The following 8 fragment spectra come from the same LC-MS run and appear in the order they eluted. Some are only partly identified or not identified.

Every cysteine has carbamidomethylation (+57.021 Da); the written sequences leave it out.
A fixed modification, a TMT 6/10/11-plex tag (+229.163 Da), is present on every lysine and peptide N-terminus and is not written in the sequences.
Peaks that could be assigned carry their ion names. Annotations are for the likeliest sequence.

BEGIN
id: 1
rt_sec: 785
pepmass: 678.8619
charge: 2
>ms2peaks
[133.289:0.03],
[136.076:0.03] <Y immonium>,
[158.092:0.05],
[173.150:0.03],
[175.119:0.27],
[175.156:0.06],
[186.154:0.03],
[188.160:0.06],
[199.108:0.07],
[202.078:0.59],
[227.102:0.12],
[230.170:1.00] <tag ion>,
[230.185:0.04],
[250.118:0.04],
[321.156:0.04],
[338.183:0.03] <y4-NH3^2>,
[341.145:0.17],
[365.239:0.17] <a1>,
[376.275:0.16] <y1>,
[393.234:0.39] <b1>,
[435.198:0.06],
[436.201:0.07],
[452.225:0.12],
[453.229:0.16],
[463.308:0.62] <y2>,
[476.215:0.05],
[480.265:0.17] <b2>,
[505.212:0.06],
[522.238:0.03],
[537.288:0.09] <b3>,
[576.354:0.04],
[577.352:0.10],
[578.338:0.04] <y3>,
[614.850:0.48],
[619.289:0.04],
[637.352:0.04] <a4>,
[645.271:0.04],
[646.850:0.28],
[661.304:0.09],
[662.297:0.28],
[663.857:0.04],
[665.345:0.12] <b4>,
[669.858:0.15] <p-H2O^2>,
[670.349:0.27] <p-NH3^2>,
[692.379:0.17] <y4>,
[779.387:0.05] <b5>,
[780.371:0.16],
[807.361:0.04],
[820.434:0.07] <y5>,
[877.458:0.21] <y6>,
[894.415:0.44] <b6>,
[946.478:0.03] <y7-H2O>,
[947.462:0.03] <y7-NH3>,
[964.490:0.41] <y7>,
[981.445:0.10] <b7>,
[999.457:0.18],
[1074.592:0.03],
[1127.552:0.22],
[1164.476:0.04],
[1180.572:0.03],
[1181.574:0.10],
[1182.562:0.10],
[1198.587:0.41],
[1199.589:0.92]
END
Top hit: YSGQNN[+0.9840]SK
Confidence: 0.80
Next best: YSGQN[+0.9840]NSK (0.15)

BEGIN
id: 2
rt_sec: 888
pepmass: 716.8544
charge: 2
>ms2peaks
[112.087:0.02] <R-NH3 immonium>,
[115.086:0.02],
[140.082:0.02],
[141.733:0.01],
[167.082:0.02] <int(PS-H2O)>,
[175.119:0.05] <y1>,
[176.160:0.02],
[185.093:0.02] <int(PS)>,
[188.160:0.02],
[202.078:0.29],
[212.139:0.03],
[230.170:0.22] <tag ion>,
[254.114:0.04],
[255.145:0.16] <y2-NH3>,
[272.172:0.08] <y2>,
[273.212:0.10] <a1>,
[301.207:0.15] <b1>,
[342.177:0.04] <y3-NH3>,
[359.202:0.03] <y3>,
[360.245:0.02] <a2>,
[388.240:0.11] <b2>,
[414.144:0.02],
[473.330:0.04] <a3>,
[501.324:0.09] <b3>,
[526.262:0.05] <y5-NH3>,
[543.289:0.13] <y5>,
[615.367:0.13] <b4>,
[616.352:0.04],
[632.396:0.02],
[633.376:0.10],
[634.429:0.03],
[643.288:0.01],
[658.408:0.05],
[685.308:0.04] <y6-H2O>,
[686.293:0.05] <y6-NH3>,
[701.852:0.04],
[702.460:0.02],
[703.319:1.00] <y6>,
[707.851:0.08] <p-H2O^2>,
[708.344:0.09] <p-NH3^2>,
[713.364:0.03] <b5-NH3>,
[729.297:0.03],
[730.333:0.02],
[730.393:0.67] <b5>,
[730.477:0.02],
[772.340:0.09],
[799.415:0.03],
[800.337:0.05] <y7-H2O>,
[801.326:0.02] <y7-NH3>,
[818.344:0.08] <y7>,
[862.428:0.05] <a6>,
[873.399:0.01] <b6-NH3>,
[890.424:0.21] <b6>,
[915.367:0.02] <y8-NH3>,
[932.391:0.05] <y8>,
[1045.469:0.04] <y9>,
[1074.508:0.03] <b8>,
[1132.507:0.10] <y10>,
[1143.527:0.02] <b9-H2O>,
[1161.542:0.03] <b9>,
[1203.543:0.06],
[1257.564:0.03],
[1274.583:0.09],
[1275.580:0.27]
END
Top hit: ASLNN[+0.9840]CPSSPR
Confidence: 0.99

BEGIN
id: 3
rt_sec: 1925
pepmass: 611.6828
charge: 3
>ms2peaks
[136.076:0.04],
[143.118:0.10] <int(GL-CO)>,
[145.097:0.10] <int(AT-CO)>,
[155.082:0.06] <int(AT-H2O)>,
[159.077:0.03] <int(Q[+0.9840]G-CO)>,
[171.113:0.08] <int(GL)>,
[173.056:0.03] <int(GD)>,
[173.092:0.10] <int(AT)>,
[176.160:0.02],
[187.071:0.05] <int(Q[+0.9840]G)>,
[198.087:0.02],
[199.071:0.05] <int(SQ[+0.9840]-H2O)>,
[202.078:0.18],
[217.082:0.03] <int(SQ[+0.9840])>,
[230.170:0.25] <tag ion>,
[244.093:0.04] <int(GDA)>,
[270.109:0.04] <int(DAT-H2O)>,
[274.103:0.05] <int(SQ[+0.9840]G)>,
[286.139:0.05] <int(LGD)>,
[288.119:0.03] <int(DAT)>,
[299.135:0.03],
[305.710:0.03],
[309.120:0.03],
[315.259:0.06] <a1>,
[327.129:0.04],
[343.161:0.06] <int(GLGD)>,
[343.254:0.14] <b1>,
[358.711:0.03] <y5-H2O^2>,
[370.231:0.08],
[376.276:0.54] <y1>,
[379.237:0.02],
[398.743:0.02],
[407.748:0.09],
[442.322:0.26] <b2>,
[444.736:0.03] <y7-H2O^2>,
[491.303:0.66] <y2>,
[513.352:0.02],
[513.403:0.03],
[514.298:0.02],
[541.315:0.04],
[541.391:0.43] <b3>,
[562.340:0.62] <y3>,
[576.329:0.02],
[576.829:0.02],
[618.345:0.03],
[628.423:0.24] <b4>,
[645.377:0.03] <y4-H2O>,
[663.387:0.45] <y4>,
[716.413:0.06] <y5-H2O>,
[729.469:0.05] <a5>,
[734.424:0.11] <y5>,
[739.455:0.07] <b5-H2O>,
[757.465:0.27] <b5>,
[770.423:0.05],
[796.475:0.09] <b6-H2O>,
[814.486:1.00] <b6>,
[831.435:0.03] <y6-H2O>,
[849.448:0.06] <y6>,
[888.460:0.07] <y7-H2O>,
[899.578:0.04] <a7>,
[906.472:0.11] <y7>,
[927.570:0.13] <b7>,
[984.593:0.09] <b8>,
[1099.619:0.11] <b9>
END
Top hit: IVVSQ[+0.9840]GLGDATADK
Confidence: 0.99

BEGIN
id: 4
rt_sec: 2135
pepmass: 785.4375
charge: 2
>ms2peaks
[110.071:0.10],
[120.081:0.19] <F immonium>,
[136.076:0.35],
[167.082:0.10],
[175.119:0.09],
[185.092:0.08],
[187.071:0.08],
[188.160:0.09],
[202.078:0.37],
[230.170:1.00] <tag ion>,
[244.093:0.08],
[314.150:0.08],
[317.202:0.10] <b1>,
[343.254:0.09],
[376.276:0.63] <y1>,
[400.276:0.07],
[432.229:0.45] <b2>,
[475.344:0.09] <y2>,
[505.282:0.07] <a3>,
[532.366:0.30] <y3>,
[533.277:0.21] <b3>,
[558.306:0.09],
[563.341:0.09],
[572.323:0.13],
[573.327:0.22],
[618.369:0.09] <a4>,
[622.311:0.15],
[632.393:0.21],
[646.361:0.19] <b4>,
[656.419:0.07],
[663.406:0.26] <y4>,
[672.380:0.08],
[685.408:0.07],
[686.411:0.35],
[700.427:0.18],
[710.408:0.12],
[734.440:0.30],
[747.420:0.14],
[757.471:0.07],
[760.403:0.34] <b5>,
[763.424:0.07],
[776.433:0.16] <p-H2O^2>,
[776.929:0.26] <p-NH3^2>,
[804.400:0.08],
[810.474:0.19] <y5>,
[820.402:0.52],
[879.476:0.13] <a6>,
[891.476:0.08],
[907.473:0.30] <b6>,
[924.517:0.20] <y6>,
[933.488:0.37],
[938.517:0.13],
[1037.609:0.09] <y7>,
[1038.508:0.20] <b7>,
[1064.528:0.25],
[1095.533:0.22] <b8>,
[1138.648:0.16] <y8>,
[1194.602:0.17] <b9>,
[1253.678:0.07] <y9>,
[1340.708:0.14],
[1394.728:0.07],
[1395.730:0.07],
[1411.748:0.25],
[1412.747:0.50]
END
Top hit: SDTLNFMGVK
Confidence: 0.99

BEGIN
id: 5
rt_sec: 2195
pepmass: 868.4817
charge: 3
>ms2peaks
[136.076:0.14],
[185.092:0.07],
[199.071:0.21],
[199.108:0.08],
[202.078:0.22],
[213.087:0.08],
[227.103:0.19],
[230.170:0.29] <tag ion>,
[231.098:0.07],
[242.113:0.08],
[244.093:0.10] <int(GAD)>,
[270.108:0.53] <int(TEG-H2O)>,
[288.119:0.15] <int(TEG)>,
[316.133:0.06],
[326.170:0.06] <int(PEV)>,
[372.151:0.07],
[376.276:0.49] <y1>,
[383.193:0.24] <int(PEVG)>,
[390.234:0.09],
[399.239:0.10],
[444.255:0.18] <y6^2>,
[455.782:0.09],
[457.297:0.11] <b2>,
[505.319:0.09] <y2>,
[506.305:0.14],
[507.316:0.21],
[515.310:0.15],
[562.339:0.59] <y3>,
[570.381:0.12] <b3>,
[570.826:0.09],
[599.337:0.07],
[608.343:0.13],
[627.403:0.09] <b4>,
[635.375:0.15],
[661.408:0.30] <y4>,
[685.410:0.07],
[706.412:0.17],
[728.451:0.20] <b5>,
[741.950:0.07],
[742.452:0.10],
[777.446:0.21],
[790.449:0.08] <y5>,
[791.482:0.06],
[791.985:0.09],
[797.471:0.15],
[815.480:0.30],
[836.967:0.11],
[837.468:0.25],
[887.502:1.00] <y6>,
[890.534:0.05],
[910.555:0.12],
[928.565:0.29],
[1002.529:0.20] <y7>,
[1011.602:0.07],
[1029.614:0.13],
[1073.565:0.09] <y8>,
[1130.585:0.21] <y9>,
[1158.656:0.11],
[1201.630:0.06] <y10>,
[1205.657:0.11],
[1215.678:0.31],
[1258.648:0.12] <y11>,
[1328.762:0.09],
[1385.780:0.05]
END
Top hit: VQLGTTITEGLGAGADPEVGEK with an M+3 precursor
Confidence: 0.99

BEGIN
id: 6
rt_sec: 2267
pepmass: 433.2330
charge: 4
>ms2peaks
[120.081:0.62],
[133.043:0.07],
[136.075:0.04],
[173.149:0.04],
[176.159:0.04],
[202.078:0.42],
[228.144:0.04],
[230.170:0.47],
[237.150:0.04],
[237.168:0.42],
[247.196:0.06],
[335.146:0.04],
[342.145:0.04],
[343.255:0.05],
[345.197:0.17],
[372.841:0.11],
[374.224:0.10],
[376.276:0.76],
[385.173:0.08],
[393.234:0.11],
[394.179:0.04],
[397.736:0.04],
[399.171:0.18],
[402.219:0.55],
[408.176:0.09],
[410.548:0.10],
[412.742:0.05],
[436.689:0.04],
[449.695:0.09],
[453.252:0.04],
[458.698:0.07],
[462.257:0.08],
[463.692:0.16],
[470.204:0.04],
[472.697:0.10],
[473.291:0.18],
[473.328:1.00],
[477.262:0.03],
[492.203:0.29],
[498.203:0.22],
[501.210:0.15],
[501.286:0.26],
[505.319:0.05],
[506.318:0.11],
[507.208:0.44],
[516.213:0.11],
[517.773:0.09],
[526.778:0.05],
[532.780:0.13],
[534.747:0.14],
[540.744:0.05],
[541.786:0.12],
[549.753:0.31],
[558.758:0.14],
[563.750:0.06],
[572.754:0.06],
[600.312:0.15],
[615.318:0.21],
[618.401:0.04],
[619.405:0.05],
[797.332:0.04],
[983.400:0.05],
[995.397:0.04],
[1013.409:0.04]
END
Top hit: no reliable match

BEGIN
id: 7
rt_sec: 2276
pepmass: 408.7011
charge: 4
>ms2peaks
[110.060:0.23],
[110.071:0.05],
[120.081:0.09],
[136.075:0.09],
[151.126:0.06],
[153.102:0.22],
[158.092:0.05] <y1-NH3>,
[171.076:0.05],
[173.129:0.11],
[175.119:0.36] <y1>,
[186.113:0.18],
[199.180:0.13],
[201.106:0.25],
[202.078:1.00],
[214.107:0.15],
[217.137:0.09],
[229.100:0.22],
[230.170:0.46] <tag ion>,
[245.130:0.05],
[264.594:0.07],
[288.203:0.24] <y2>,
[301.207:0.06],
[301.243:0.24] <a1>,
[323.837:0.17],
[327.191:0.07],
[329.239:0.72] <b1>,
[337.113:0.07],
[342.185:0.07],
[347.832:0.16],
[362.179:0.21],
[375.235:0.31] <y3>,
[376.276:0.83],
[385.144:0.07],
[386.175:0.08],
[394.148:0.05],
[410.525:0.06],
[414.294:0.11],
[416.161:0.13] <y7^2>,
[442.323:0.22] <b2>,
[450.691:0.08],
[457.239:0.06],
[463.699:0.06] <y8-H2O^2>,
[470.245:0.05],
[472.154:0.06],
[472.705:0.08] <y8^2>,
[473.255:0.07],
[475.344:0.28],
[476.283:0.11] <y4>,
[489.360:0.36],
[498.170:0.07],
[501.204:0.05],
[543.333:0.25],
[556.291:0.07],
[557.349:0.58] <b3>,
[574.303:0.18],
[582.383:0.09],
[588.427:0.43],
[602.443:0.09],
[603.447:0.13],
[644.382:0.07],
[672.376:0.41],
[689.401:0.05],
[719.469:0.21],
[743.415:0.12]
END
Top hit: VLDMISDDTSLR, carrying a calcium ion in place of two protons (+37.947 Da) at an undetermined site
Confidence: 0.90

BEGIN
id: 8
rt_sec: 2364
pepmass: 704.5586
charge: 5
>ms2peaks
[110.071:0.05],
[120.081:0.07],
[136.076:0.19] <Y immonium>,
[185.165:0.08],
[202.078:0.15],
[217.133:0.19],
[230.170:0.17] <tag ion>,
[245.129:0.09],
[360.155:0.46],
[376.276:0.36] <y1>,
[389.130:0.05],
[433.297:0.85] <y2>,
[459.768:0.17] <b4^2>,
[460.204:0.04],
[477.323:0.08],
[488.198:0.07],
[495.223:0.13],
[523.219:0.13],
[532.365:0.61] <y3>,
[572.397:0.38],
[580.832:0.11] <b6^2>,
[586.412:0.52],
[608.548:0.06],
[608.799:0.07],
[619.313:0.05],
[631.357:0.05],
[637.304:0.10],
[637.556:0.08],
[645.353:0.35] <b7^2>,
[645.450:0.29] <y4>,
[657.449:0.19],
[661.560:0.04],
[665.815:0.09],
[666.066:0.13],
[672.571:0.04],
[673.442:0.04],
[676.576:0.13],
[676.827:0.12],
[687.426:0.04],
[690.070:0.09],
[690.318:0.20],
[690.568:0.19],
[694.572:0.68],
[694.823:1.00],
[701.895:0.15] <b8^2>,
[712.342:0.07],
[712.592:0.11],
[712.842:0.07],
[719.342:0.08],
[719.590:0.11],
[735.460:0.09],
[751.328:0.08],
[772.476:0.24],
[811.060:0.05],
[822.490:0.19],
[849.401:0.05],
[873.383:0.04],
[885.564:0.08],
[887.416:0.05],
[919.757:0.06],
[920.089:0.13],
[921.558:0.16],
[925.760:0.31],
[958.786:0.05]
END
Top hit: EKSDLEEIYNGSLNNLDDNDVLVGK and a calcium ion in place of two protons (+37.947 Da), position not fixed by the fragments
Confidence: 0.40

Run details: The sample was taken from Chryseobacterium sp. P567. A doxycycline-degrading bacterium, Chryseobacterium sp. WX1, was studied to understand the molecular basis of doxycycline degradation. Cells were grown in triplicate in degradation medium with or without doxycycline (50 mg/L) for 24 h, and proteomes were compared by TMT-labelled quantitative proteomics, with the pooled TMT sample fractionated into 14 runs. The sample: strain: WX1; material: cells; time: 24 h; medium: doxycycline degradation medium. Digestion of the proteins employed trypsin. Fragmentation by HCD; spectra measured on Orbitrap Exploris 480.